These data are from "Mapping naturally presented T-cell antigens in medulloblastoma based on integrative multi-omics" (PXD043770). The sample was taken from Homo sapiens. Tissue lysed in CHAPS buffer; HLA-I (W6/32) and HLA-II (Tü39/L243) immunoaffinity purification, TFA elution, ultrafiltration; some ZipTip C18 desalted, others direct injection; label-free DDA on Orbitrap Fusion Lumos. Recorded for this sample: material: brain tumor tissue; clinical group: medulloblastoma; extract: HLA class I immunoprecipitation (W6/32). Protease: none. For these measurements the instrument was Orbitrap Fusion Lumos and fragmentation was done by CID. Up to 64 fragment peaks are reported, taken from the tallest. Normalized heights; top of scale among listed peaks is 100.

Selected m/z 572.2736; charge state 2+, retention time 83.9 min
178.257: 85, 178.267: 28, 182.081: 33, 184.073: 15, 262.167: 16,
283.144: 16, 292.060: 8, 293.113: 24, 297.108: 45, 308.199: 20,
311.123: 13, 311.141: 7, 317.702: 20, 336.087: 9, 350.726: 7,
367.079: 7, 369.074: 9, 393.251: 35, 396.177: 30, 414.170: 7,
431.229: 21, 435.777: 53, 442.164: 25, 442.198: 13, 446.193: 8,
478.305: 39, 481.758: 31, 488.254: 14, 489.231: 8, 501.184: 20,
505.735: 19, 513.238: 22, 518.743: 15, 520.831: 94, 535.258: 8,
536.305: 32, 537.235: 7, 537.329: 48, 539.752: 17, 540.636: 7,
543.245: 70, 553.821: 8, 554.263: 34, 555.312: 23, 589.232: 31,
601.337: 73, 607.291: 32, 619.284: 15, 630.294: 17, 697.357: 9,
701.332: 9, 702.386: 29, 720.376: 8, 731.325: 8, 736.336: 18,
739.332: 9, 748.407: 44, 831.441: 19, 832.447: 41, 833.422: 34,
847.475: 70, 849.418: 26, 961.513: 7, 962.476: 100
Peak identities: y1 +Y = 182.081; y2 +E = 311.123; y3 +M = 442.164; y4 +F = 589.232; b5 = 555.312; b6 +F = 702.386; b7 +M = 833.422; y2-18 = 293.113
Ranking:
#1 QIVDVFMEY 95%
PTMs: none
Molecular formula: C53H78N10O16S
Calculated mass: 1142.5318 Da
Error: +0.7 ppm
Intensity explained: 13%
Measured neutral mass: 1142.533 Da
Order not shown by the fragments: Q1-V5
Probable second peptide in the scan: VM(ox)LQIFVDY (2+, m/z 572.29): y2 = 297.108; y3 = 396.177; b4 = 488.254; y4 = 543.245; b5 = 601.337; b6 = 748.407; b7 = 847.475